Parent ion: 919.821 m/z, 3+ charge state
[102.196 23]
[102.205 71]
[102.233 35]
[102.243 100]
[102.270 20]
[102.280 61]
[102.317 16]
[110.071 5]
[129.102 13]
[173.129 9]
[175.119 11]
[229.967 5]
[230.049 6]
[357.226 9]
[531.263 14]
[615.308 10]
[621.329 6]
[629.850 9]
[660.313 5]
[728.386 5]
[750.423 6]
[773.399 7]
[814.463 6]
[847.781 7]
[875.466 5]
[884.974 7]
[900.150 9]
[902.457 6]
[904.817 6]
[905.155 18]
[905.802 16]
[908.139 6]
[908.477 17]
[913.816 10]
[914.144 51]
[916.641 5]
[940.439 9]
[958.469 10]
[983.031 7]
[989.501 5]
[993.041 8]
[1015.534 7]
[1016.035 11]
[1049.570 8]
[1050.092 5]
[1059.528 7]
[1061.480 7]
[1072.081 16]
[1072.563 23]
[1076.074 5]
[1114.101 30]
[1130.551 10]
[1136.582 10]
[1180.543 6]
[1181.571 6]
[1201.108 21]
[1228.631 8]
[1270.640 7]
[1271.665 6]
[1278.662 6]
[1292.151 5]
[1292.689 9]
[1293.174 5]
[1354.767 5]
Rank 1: SLREELFNLRLQQATGQLENNQR - confident
PTMs: none | Calculated mass: 2756.4318 Da | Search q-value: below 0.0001 | Protein match: Large ribosomal subunit protein uL29 (rpmC, B2UMT1) | Protein positions: 24-46 | Precursor neutral mass: 2756.441 Da
Peak labels: 175.119 [y1] | 531.263 [y4] | 660.313 [y5] | 773.399 [y6] | 958.469 [y8] | 1059.528 [y9] | 1130.551 [y10] | 884.974 [y15 2+] | 1015.534 [y17 2+] | 1072.081 [y18 2+] | 1136.582 [y19 2+] | 1201.108 [y20 2+] | 357.226 [b3] | 615.308 [b5] | 728.386 [b6] | 875.466 [b7] | 989.501 [b8] | 629.850 [b10 2+] | 750.423 [b12 2+] | 814.463 [b13 2+] | 993.041 [b17 2+] | 1049.570 [b18 2+] | 1114.101 [b19 2+] | 1292.151 [b22 2+] | 1270.640 [y21-NH3 2+] | 621.329 [b10-NH3 2+] | 1354.767 [b11-NH3] | 173.129 [a2] | 913.816 [precursor-H2O 3+] | 914.144 [precursor-NH3 3+] | 1016.035 [y17 2+ M+1]

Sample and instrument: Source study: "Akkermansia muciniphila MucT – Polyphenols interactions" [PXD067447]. The biological source of the sample is Akkermansia muciniphila ATCC BAA-835. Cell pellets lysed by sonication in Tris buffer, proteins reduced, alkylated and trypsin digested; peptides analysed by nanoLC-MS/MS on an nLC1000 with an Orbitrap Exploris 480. Recorded for this sample: strain: MucT (ATCC BAA-835); material: cells; medium: basal medium; treatment: vehicle control; time: 12 h. Protein cleavage by trypsin. Instrument: Orbitrap Exploris 480 (fragmentation by HCD).